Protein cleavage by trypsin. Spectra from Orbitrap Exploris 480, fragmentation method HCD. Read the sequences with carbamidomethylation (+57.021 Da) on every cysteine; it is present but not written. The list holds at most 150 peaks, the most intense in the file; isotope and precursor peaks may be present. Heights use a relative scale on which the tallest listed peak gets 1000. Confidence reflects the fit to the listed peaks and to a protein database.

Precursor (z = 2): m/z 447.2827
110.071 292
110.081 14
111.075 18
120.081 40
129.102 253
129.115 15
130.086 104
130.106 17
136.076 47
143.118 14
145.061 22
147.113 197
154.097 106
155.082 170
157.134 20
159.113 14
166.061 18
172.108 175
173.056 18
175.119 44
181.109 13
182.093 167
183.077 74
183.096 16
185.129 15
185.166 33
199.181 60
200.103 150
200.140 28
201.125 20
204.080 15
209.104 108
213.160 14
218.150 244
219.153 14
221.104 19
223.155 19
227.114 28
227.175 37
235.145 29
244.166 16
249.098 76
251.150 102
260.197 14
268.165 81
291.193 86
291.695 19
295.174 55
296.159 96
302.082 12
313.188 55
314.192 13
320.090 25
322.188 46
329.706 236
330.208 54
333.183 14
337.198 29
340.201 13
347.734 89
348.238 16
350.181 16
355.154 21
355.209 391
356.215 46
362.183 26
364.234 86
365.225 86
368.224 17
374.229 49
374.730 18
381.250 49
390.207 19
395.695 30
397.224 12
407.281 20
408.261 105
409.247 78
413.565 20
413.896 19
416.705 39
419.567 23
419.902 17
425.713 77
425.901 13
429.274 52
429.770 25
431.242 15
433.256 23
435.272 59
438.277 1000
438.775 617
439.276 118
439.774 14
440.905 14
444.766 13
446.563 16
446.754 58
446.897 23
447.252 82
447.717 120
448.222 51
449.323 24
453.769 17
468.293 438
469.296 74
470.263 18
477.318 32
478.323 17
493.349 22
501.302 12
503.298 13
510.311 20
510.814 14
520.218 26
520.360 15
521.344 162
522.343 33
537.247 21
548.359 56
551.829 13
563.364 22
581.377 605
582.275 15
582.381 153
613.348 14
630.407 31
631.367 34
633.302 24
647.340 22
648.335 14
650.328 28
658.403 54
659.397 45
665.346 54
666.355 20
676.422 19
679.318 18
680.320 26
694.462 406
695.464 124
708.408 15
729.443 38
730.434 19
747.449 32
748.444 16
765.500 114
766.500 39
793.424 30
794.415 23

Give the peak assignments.
147.113  y1 +K
218.150  y2 +A
355.209  y3 +H
468.293  y4 +L
581.377  y5 +L
291.193  y5++
694.462  y6 +I
347.734  y6++
765.500  y7 +A
200.103  b2 +QA
313.188  b3 +I
747.449  b7
374.229  b7++
129.102  y1-H2O
130.086  y1-NH3
200.140  y2-H2O
201.125  y2-NH3
337.198  y3-H2O
182.093  b2-H2O
183.077  b2-NH3
295.174  b3-H2O
296.159  b3-NH3
408.261  b4-H2O
409.247  b4-NH3
521.344  b5-H2O
658.403  b6-H2O
329.706  b6-H2O++
729.443  b7-H2O
365.225  b7-H2O++
172.108  a2
438.277  parent-H2O++
157.134  internal AI-CO
181.109  internal HA-CO
185.129  internal AI
199.181  internal IL-CO
209.104  internal HA
223.155  internal LH-CO
227.175  internal IL
251.150  internal LH
322.188  internal LHA
364.234  internal LLH
435.272  internal LLHA
477.318  internal ILLH
110.071  immonium H
111.075  immonium H 13C
130.106  y1-H2O 13C
183.096  b2-H2O 13C
219.153  y2 13C
291.695  y5++ 13C
314.192  b3 13C
330.208  b6-H2O++ 13C
348.238  y6++ 13C
356.215  y3 13C
374.730  b7++ 13C
438.775  parent-H2O++ 13C
439.276  parent-H2O++ 13C2
439.774  parent-H2O++ 13C3
469.296  y4 13C
478.323  internal ILLH 13C
522.343  b5-H2O 13C
582.381  y5 13C
695.464  y6 13C
766.500  y7 13C

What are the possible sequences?
QAILLHAK
ID confidence: 99%
Alternative assignments: none

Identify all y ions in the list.
y1, y2, y3, y4, y5, y6 and y7.

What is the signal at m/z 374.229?
m/z: 374.229 | Ion: b7++ | Description: the first 7 residues (QAILLHA), charge 2+